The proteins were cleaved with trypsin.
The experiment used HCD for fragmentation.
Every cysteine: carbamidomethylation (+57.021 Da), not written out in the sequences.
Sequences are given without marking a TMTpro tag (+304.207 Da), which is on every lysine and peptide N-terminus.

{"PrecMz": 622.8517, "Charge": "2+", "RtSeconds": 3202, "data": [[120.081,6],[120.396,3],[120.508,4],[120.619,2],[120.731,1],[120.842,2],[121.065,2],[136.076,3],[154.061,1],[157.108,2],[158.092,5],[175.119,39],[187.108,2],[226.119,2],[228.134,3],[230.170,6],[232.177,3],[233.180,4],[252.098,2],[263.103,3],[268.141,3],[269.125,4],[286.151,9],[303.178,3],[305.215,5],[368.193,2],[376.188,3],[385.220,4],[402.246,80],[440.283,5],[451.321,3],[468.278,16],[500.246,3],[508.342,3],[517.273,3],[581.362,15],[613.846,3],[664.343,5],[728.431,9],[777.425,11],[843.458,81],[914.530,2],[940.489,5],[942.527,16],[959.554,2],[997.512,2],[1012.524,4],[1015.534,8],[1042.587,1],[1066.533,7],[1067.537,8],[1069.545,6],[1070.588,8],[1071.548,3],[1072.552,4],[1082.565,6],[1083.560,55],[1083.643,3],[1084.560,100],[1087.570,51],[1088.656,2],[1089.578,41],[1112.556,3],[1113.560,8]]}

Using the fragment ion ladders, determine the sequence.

Precursor: m/z 622.8517; charge: 2+; neutral mass: 1243.689 Da.

The y ladder begins at 19.018 (water plus a proton) and is read from the C-terminus:
y1 175.119: +156.101 = R
y2 303.178: +128.059 = Q
y3 402.246: +99.068 = V
y4 517.273: +115.027 = D
y5 664.343: +147.070 = F
y6 777.425: +113.082 = L/I
Remaining mass between the last y ion and MH+: 467.27 = Y with the terminal +304.21

Take a proton (1.007) as the start and read the b series from the N-terminus:
b1 468.278: +467.271 = Y with the terminal +304.21
b2 581.362: +113.084 = L/I
b3 728.431: +147.069 = F
b4 843.458: +115.027 = D
b5 942.527: +99.069 = V
b6 1070.588: +128.061 = Q
Delta (MH+ - H2O - last b): 156.10 = R

Peptide match YLFDVQR; calc. mass 1243.689 Da. Caveat: nothing in these steps tells L from I.

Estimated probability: 99%
Peak assignments: 843.458 = b4, 402.246 = y3, 175.119 = y1, 468.278 = b1, 942.527 = b5, 581.362 = b2, 777.425 = y6, 728.431 = b3, 286.151 = y2-NH3, 1070.588 = b6, 120.081 = Imm-F, 158.092 = y1-NH3, 440.283 = a1, 664.343 = y5, 305.215 = tag ion, 385.220 = y3-NH3, 303.178 = y2, 517.273 = y4, 263.103 = int FD, 613.846 = precursor-H2O++, 136.076 = Imm-Y, 500.246 = y4-NH3, 228.134 = int VQ, 376.188 = int LFD, 914.530 = a5, 157.108 = y1-H2O, 1042.587 = a6